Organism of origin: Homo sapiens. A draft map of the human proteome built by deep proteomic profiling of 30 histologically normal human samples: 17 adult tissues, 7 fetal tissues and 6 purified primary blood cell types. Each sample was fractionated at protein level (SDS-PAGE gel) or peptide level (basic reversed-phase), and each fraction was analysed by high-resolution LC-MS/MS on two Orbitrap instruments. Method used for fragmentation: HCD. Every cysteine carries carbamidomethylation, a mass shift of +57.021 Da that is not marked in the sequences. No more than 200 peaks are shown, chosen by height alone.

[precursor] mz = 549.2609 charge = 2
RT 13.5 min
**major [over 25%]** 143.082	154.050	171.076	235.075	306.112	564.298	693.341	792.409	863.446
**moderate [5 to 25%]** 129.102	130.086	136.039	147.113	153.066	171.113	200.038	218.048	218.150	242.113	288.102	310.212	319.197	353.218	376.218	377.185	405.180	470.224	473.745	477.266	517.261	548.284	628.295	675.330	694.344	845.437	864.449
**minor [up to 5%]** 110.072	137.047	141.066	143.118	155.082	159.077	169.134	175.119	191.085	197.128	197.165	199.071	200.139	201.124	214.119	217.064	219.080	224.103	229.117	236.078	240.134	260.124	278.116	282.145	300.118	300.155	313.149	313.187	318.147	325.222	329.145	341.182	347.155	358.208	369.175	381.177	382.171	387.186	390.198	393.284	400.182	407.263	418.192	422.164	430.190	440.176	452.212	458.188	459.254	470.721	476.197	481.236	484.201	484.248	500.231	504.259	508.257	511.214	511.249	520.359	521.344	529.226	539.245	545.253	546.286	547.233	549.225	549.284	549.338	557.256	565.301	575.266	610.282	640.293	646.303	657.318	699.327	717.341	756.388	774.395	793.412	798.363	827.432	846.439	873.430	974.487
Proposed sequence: SM[Oxidation]AVESTGTAK - 0.99
Mods: oxidation on M2
Explained intensity: 68%
Species: Homo sapiens
Order not fixed by the main ion series: S1-M2
Annotated peaks: y1-H2O at 129.102 | y1-NH3 at 130.086 | internal-TG-H2O at 141.066 | internal-AV-CO at 143.118 | y1 at 147.113 | internal-TG at 159.077 | b2-CH4SO at 171.076 | internal-AV at 171.113 | internal-M[Oxidation]A-CO at 191.085 | y2-H2O at 200.139 | y2-NH3 at 201.124 | b2-H2O at 217.064 | y2 at 218.150 | internal-M[Oxidation]A at 219.080 | internal-VE at 229.117 | b2 at 235.075 | b2 isotope at 236.078 | b3-CH4SO at 242.113 | internal-TGT at 260.124 | a3 at 278.116 | internal-AVE-H2O at 282.145 | b3-H2O at 288.102 | internal-AVE at 300.155 | b3 at 306.112 | internal-M[Oxidation]AV at 318.147 | y3 at 319.197 | b4-CH4SO at 341.182 | internal-STGT at 347.155 | y4-H2O at 358.208 | y4 at 376.218 | a4 at 377.185 | internal-AVES at 387.186 | b4 at 405.180 | y5-H2O at 459.254 | b5-CH4SO at 470.224 | y5 at 477.266 | p-CH4SO++ at 517.261 | y6-H2O at 546.286 | b6-CH4SO at 557.256 | y6 at 564.298 | y6 isotope at 565.301 | y7-H2O at 675.330 | y7 at 693.341 | y7 isotope at 694.344 | y8-H2O at 774.395 | y8 at 792.409 | y8 isotope at 793.412 | y9-H2O at 845.437 | y9-H2O isotope at 846.439 | y9 at 863.446 | y9 isotope at 864.449